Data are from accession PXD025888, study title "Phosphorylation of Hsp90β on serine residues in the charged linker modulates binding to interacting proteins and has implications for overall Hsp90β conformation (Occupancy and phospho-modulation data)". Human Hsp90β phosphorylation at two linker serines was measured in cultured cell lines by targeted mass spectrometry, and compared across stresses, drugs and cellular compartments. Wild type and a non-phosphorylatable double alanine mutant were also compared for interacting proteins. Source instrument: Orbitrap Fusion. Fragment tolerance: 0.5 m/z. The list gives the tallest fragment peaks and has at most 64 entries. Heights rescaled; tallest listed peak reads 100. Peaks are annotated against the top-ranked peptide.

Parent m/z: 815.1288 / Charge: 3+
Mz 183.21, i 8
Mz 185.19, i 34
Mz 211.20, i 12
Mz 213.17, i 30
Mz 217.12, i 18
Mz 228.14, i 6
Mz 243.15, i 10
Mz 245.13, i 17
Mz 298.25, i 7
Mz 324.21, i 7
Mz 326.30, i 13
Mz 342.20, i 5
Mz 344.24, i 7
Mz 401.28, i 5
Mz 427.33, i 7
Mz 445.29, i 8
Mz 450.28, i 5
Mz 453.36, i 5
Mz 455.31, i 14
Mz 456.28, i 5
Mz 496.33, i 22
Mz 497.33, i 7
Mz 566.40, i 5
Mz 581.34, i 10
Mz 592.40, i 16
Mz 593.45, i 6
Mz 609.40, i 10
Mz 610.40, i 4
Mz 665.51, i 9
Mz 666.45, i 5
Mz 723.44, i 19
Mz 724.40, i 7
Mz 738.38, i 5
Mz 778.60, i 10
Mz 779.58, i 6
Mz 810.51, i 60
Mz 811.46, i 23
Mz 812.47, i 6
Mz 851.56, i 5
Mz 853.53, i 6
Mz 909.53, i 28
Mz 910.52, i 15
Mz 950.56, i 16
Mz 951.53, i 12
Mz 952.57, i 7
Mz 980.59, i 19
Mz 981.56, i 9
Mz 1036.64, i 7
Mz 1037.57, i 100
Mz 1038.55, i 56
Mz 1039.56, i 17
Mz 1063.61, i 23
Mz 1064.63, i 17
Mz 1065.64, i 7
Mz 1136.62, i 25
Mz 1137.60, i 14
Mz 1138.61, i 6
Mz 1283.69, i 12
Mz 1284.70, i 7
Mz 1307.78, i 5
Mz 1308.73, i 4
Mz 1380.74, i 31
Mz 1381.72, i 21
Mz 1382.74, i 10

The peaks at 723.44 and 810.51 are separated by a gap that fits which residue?
The peaks are 87.07 apart, matching serine (S) with residue mass 87.03.

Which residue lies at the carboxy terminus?
Arginine (R).

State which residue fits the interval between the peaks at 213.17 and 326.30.
The difference is 113.13, which corresponds to leucine or isoleucine (L/I), residue mass 113.08.

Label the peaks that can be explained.
1037.57  y9
810.51  y6
1038.55  y9 isotope
185.19  y1
1380.74  y12
213.17  b2
909.53  y7
1136.62  y10
1063.61  b10
811.46  y6 isotope
1381.72  y12 isotope
723.44  y5
980.59  y8
1064.63  b10 isotope
950.56  b9
592.40  y4
910.52  y7 isotope
1137.60  y10 isotope
455.31  b4
326.30  b3
1283.69  y11
951.53  b9 isotope
581.34  b11 2+
778.60  b7
665.51  b6
981.56  y8 isotope
445.29  y3
1284.70  y11 isotope
724.40  y5 isotope
779.58  b7 isotope
593.45  y4 isotope
228.14  b4 2+
1307.78  b12
456.28  b4 isotope
666.45  b6 isotope
1308.73  b12 isotope

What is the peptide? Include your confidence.
VILEPLIGDLPFVGAVSMFFIR[+10.0083]
ID confidence: firm
Next best: nothing close

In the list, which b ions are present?
b2, b3, b4, b6, b7, b9, b10, b11 and b12.